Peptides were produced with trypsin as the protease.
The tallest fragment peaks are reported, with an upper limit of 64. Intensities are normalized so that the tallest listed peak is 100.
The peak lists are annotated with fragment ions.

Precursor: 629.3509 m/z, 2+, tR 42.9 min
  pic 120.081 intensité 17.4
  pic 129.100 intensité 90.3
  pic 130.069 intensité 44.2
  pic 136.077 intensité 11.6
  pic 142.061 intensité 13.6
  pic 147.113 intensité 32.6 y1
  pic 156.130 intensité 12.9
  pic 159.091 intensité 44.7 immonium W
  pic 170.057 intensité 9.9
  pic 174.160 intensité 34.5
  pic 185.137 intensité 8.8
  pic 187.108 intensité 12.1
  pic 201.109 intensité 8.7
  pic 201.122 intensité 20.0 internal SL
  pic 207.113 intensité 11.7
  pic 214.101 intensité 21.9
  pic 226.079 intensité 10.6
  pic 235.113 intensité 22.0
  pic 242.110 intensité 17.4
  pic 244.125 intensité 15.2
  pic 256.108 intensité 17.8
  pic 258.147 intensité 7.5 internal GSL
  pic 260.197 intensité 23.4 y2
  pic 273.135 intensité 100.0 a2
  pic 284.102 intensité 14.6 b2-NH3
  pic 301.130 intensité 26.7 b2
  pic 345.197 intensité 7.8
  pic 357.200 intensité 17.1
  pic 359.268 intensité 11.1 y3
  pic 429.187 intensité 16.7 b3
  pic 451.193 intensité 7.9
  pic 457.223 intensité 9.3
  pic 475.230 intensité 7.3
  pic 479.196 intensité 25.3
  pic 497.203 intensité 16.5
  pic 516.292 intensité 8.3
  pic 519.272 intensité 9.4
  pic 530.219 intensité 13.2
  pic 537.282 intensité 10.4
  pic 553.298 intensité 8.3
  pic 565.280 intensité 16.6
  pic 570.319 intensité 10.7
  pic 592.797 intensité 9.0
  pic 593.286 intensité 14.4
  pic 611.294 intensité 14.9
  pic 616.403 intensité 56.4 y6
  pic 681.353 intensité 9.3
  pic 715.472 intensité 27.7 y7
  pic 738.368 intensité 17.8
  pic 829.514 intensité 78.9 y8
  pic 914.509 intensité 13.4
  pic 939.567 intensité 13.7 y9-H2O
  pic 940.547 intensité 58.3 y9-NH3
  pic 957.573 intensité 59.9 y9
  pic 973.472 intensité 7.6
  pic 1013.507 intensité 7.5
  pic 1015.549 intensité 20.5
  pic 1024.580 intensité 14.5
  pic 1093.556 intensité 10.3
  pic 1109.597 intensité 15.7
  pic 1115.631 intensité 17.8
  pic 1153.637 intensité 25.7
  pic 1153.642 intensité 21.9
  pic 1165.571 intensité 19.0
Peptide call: NWQNVGSLVIK
Probability correct: 99%
Chemical formula: C57H92N16O16
Theoretical neutral mass: 1256.6877 Da
Precursor mass error: -0.4 ppm
Intensity explained: 43%
Bonds covered: 7 of 10
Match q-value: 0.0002